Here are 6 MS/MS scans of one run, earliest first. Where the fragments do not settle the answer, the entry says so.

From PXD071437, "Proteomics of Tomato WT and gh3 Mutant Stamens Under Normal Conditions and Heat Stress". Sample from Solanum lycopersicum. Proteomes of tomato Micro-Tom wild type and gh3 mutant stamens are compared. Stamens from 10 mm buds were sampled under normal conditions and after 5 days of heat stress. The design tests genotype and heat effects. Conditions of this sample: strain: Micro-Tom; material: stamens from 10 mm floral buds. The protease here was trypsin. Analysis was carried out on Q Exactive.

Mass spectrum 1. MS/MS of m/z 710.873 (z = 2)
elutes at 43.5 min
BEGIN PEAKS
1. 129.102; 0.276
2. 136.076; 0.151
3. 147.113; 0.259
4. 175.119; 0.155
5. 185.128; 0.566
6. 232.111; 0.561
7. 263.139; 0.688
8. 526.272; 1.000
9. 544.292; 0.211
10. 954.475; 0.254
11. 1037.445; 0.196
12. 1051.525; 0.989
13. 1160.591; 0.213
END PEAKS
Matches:
#1 LAANPPANQPNWK - 0.90
Fragment annotation:
  129.102 y1-H2O
  147.113 y1
  185.128 b2
  526.272 y9++
  544.292 y4
  954.475 y8
  1051.525 y9

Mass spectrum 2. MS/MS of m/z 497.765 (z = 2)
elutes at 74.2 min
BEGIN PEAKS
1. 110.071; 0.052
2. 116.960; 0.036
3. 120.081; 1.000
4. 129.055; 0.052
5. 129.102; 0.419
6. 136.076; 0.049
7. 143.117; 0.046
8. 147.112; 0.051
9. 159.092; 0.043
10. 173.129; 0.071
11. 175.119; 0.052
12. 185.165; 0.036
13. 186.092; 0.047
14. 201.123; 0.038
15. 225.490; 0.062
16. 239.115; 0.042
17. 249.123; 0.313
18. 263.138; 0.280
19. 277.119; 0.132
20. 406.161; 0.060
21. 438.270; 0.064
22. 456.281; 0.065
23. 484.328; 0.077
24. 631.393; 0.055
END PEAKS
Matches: no reliable match

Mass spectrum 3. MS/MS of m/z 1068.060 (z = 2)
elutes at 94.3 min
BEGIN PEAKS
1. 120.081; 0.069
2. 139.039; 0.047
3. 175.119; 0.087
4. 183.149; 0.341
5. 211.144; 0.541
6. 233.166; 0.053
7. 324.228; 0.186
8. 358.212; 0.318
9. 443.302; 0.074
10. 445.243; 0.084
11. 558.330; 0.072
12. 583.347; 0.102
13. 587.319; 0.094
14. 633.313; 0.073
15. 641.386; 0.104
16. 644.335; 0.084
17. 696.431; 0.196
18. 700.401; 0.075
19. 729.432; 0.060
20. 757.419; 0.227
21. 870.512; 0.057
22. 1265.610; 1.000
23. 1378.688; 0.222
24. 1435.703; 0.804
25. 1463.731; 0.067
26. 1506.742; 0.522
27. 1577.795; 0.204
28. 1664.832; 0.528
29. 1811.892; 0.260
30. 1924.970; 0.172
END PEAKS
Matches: not identified

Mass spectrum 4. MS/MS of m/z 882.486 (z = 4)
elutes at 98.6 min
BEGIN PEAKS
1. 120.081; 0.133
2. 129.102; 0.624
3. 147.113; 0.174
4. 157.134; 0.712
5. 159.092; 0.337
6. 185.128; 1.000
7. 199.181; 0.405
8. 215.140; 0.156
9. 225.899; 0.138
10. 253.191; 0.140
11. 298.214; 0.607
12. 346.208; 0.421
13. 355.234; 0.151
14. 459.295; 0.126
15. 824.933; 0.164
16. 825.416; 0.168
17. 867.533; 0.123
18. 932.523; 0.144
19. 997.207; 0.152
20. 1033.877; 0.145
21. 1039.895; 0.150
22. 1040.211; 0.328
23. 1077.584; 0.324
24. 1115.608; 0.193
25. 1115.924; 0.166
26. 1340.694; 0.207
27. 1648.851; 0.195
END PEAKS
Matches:
#1 IALIQQFVRPENLDIKPTFQNESSWLLAQK - 0.60
Fragment annotation:
  120.081 imm(F)
  129.102 y1-H2O
  147.113 y1
  157.134 a2
  159.092 imm(W)
  185.128 b2
  298.214 b3
  346.208 y3
  355.234 internal LIQ
  459.295 y4
  824.933 y14++
  932.523 y8
  1648.851 y14

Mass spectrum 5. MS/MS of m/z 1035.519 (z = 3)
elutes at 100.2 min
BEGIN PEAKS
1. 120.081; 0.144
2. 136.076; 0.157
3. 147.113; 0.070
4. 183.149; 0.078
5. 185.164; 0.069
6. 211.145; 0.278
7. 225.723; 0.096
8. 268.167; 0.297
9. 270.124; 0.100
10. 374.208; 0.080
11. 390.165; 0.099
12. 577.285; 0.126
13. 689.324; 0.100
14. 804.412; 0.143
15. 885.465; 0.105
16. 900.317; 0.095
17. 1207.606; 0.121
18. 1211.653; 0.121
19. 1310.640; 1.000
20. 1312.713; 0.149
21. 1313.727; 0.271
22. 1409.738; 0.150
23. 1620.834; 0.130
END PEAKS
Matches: unassigned

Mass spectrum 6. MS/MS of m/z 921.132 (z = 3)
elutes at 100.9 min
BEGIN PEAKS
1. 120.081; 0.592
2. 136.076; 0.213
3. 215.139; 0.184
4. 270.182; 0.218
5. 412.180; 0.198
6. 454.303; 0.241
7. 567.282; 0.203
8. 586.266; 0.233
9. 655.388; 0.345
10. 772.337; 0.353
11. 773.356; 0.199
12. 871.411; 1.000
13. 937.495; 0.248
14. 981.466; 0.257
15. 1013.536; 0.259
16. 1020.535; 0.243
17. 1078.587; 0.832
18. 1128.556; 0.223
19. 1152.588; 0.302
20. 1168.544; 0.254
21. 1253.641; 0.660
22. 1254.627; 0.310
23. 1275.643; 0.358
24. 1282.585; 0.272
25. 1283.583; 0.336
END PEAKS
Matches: not identified